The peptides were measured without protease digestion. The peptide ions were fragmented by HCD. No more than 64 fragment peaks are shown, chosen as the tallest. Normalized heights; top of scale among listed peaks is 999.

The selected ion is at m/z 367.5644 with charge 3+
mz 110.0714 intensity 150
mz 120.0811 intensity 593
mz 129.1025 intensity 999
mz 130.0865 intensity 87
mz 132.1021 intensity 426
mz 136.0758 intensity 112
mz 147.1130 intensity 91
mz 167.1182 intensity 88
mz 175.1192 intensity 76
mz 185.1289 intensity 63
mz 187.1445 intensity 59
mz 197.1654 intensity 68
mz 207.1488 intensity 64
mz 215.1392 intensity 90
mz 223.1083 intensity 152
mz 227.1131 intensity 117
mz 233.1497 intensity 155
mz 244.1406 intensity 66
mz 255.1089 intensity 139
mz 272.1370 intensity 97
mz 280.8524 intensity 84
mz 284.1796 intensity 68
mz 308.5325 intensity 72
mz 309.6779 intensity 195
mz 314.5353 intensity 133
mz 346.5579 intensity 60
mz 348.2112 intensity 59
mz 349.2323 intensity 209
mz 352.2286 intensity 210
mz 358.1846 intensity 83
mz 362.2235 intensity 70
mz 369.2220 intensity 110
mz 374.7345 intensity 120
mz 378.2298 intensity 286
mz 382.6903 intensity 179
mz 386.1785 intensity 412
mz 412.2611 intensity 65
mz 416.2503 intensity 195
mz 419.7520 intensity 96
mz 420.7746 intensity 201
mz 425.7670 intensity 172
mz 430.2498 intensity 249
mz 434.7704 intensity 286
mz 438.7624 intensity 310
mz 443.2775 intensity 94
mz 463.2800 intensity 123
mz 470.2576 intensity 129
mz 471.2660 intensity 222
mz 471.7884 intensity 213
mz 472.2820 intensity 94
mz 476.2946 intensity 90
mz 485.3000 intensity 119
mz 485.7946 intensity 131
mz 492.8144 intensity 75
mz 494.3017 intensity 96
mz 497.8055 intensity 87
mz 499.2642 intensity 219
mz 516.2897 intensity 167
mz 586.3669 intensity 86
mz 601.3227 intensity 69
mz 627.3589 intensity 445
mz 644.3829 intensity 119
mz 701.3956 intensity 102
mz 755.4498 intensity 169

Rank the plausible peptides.
DRNIKKITL, probability 99%

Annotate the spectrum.
132.1021  y1
215.1392  y2-H2O
233.1497  y2
244.1406  a2
255.1089  b2-NH3
272.1370  b2
358.1846  a3
369.2220  b6-H2O^2+
378.2298  b6^2+
386.1785  b3
425.7670  b7-H2O^2+
434.7704  b7^2+
471.2660  a4
476.2946  b8-H2O^2+
485.3000  b8^2+
499.2642  b4
627.3589  b5
755.4498  b6

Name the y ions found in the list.
y1 and y2.